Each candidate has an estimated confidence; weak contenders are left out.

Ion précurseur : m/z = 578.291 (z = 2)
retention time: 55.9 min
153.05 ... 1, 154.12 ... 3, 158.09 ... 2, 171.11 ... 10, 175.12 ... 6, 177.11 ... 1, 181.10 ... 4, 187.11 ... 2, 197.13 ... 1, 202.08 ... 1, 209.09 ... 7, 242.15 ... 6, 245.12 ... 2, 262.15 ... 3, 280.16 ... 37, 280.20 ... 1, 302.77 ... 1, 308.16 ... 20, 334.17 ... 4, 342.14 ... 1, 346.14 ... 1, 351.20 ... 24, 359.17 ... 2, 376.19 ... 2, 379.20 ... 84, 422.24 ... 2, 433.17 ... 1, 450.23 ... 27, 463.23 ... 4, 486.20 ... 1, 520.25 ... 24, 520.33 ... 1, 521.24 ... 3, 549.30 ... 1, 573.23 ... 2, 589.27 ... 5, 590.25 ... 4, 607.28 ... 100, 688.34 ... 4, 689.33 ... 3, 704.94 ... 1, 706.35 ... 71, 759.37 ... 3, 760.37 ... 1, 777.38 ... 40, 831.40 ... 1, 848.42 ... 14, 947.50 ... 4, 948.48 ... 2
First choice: (-17.03)-QPVAAVSGSNSR
P(correct): 99%
PTMs: cyclisation to pyroglutamate on the N-terminus
Chemical formula: C47H78N16O18
Calculated mass: 1154.5680 Da
Intensity explained: 95%
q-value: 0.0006
Protein match: Rhodanese domain-containing protein (CHLRE_09g416850v5, A0A2K3DG19)
Neutral mass: 1154.567 Da
Peak labels:
* 158.09 = y1-NH3
* 171.11 = int. VA
* 175.12 = y1
* 181.10 = a2
* 187.11 = int. VS
* 197.13 = int. PV
* 202.08 = int. SN
* 209.09 = b2
* 242.15 = int. VAA
* 245.12 = y2-NH3
* 262.15 = y2
* 280.16 = a3
* 308.16 = b3
* 346.14 = int. SGSN
* 351.20 = a4
* 359.17 = y3-NH3
* 376.19 = y3
* 379.20 = b4
* 422.24 = a5
* 450.23 = b5
* 463.23 = y4
* 520.25 = y5
* 549.30 = b6
* 589.27 = y6-H2O
* 590.25 = y6-NH3
* 607.28 = y6
* 688.34 = y7-H2O
* 689.33 = y7-NH3
* 706.35 = y7
* 759.37 = y8-H2O
* 777.38 = y8
* 848.42 = y9
* 947.50 = y10

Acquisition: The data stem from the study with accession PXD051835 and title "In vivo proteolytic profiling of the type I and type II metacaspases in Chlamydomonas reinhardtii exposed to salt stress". Species: Chlamydomonas reinhardtii. Experimental condition: material: cells; extract: N-terminal peptides enriched by strong cation exchange; mix: wild type (light label) and metacaspase mutant (heavy label). Digestion was done with trypsin. Run on Q Exactive HF, fragmented with HCD.